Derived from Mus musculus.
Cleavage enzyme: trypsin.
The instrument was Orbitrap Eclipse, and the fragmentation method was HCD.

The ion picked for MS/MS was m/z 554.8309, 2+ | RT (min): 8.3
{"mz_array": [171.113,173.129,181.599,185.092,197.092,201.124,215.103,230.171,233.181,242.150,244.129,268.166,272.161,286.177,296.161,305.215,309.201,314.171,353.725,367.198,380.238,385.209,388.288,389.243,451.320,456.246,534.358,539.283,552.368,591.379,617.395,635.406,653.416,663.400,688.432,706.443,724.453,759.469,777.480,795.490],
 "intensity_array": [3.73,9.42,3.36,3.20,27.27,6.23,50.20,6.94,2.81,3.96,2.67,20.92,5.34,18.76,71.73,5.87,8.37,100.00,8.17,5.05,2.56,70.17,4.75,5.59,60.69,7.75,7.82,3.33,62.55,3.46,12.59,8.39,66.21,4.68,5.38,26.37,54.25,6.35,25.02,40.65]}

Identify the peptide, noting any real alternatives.
(ac)-ATVAATTK(tmtpro) 0.99

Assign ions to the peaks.
451.320 -> y1 +K(tmtpro) | 552.368 -> y2 +T | 653.416 -> y3 +T | 724.453 -> y4 +A | 795.490 -> y5 +A | 215.103 -> b2 +(ac)-AT | 314.171 -> b3 +V | 385.209 -> b4 +A | 456.246 -> b5 +A | 534.358 -> y2-H2O | 635.406 -> y3-H2O | 706.443 -> y4-H2O | 353.725 -> y4-H2O 2+ | 777.480 -> y5-H2O | 389.243 -> y5-H2O 2+ | 197.092 -> b2-H2O | 296.161 -> b3-H2O | 367.198 -> b4-H2O | 539.283 -> b6-H2O | 286.177 -> a3 | 171.113 -> int VA | 173.129 -> int TV-CO | 201.124 -> int TV | 242.150 -> int VAA | 244.129 -> int AAT | 272.161 -> int TVA | 305.215 -> tag ion

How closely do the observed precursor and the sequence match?
The error is +1.1 ppm, given a calculated m/z of 554.8303.